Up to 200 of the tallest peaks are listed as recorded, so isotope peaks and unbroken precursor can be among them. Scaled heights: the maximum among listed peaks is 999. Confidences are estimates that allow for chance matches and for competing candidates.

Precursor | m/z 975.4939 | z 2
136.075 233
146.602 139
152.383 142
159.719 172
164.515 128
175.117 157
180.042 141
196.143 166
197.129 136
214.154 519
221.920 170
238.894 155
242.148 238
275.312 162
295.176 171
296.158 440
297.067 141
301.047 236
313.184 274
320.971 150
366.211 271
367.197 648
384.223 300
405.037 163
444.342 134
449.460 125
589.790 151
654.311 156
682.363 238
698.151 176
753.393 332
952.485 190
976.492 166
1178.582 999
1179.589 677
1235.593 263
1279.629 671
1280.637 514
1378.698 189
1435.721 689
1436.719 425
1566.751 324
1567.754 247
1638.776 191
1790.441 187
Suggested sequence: QIAAMGVTPEQAAHEIQR
Probability correct: 0.99
Mods: none | Formula: C82H136N26O27S | Monoisotopic mass: 1948.9789 Da | Error: -2.9 ppm | Matched intensity: 69% | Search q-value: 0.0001 | Species: Nitrospira moscoviensis | Order taken from the database: Q1-I2, P9-E10, Q11-A12, H14-Q17
Annotated peaks:
175.117 → y1
214.154 → a2
242.148 → b2
295.176 → b3-H2O
296.158 → b3-NH3
313.184 → b3
366.211 → b4-H2O
367.197 → b4-NH3
384.223 → b4
589.790 → y10 2+
682.363 → y5
753.393 → y6
952.485 → y8
1178.582 → y10
1179.589 → y10 M+1
1279.629 → y11
1280.637 → y11 M+1
1378.698 → y12
1435.721 → y13
1436.719 → y13 M+1
1566.751 → y14
1567.754 → y14 M+1

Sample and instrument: Organism of origin: Nitrospira moscoviensis. Sample conditions: run type: fraction series; strain: M-1; genome: NZ_CP011801.1; material: cells; medium: NOB mineral salts medium with nitrite; setting: membrane bioreactor, steady state; extract: soluble protein fraction, high pH reversed-phase fractionated; fraction: high pH fraction 4. The proteins were cleaved with trypsin. Acquisition was done on Q Exactive.